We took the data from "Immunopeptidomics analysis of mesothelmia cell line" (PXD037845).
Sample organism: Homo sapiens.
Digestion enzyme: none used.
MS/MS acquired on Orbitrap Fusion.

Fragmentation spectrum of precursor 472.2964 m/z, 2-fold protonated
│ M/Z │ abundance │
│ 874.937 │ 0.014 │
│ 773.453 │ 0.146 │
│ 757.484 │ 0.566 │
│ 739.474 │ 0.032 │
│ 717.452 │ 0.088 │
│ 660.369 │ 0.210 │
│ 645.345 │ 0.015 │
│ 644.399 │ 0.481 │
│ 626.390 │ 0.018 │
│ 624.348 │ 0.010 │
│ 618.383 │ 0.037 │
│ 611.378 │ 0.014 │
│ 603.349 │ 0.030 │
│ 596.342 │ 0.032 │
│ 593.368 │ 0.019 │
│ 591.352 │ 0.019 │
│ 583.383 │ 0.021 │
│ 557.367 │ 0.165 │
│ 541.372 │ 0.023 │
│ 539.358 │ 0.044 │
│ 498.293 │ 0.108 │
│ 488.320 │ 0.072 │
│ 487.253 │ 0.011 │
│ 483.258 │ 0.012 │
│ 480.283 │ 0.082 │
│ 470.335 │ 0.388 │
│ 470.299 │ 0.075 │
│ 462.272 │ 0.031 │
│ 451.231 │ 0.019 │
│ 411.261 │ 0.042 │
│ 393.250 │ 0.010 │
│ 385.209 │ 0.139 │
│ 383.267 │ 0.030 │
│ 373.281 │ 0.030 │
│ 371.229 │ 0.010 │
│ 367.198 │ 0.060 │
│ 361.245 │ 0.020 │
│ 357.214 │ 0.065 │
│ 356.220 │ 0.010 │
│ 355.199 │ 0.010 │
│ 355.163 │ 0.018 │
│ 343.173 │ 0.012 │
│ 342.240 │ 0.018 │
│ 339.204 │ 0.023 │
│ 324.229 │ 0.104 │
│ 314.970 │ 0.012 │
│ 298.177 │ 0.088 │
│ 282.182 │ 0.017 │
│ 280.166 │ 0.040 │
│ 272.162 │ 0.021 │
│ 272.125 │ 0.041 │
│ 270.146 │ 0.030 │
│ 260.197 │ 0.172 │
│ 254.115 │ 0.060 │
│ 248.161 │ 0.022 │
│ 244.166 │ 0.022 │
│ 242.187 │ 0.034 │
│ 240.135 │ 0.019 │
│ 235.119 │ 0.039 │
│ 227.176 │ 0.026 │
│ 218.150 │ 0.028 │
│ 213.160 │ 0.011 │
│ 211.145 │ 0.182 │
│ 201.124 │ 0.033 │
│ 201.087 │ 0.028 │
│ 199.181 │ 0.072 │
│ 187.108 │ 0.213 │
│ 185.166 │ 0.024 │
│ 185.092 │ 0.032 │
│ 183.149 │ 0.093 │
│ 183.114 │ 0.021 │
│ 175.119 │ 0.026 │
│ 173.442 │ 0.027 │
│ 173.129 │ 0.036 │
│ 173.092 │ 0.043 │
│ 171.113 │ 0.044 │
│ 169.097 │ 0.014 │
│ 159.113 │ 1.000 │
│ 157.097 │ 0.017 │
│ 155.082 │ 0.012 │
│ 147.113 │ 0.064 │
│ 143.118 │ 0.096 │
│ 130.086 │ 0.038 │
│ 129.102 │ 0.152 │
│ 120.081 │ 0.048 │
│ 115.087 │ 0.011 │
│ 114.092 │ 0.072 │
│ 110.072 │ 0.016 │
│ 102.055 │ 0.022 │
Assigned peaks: 159.113 -> a2 | 757.484 -> y7 | 644.399 -> y6 | 470.335 -> y4 | 187.108 -> b2 | 211.145 -> PL internal | 260.197 -> y2 | 557.367 -> y5 | 129.102 -> y1-H2O | 385.209 -> ISSP internal | 324.229 -> PLL internal | 183.149 -> PL-CO internal | 298.177 -> SPL internal | 199.181 -> LL-CO internal | 147.113 -> y1 | 254.115 -> SSP-H2O internal | 539.358 -> y5-H2O | 411.261 -> SPLL internal | 272.125 -> SSP internal | 280.166 -> SPL-H2O internal | 130.086 -> y1-NH3 | 173.129 -> IS-CO internal | 242.187 -> y2-H2O | 201.124 -> IS internal | 185.092 -> SP internal | 739.474 -> y7-H2O | 373.281 -> y3 | 227.176 -> LL internal | 185.166 -> VI-CO internal | 183.114 -> IS-H2O internal | 626.390 -> y6-H2O | 157.097 -> SP-CO internal | 282.182 -> b3-H2O | 169.097 -> b2-H2O | 213.160 -> VI internal
Peptide: SVISSPLLK [0.99]
PTMs: none
Elemental formula: C43H78N10O13
Monoisotopic mass: 942.5750 Da
Share of listed intensity explained: 69%
Bonds covered: 7 of 8
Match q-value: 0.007
Protein's organism: Homo sapiens
Order taken from the database: S1-V2